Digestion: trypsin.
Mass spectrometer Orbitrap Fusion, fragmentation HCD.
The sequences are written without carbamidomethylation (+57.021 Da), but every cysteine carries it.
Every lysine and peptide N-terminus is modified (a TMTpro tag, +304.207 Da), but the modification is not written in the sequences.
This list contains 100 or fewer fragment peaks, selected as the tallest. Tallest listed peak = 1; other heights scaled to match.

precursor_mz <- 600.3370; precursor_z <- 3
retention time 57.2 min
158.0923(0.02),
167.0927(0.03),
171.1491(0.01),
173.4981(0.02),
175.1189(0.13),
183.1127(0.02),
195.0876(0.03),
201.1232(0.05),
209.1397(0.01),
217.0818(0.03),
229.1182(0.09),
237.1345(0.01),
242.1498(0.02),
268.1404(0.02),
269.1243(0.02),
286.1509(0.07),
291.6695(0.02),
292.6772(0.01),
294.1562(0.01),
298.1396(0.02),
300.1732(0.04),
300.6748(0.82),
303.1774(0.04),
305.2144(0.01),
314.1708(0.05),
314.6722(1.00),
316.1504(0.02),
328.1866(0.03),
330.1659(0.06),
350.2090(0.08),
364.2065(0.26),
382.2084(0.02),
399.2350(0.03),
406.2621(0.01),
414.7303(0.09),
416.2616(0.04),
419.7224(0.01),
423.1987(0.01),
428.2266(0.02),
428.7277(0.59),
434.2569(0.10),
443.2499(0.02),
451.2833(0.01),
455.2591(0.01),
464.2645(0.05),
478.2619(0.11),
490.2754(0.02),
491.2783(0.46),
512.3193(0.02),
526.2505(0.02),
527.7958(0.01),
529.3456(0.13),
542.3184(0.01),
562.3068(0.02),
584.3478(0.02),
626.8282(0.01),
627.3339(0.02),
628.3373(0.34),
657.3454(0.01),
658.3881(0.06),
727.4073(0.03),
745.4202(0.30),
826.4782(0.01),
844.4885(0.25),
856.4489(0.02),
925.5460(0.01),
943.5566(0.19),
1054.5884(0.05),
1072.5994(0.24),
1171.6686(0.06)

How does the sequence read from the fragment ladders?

Precursor neutral mass is 1797.989 Da (m/z 600.3370, charge state 3+).

y-ion ladder, read starting at the C-terminus, from H2O plus a proton (19.018):
y1 175.1189: +156.1011 = R
y2 303.1774: +128.0585 = Q
y3 416.2616: +113.0842 = L/I
y4 529.3456: +113.0840 = L/I
y5 658.3881: +129.0425 = E
y6 745.4202: +87.0321 = S
y7 844.4885: +99.0683 = V
y8 943.5566: +99.0681 = V
y9 1072.5994: +129.0428 = E
y10 1171.6686: +99.0692 = V
Subtract the last y ion from the whole peptide (MH+): 627.33 = tentatively H + W, after taking off the terminal +304.21, order unknown

b series | from N-terminus | start H+ (1.007):
b1 434.2569: +433.2496 = E with the terminal +304.21
b2 491.2783: +57.0214 = G
b3 628.3373: +137.0590 = H
b4 727.4073: +99.0700 = V
b5 856.4489: +129.0416 = E
b7 1054.5884: +198.1395 = a gap consistent with V + V

Match = EGHVEVVSELLQR, mass (calc.) = 1797.991 Da. The masses do not tell L from I, so that choice is not read from the ladders.

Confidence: 99%
What each peak is: 158.0923 -> y1-NH3 | 167.0927 -> int GH-CO | 175.1189 -> y1 | 195.0876 -> int GH | 201.1232 -> int VE-CO | 209.1397 -> int HV-CO | 217.0818 -> int SE | 229.1182 -> int VE | 237.1345 -> int HV | 242.1498 -> int LQ | 286.1509 -> y2-NH3 | 294.1562 -> int GHV | 298.1396 -> int VSE-H2O | 303.1774 -> y2 | 305.2144 -> tag ion | 314.6722 -> b3++ | 316.1504 -> int VSE | 328.1866 -> int VEV | 330.1659 -> int SEL | 364.2065 -> b4++ | 399.2350 -> y3-NH3 | 406.2621 -> a1 | 416.2616 -> y3 | 419.7224 -> b5-H2O++ | 423.1987 -> int GHVE | 428.7277 -> b5++ | 434.2569 -> b1 | 443.2499 -> int SELL | 478.2619 -> b6++ | 491.2783 -> b2 | 512.3193 -> y4-NH3 | 527.7958 -> b7++ | 529.3456 -> y4 | 562.3068 -> b8-H2O++ | 626.8282 -> b9-H2O++ | 628.3373 -> b3 | 658.3881 -> y5 | 727.4073 -> b4 | 745.4202 -> y6 | 826.4782 -> y7-H2O | 844.4885 -> y7 | 856.4489 -> b5 | 925.5460 -> y8-H2O | 943.5566 -> y8 | 1054.5884 -> b7 | 1072.5994 -> y9 | 1171.6686 -> y10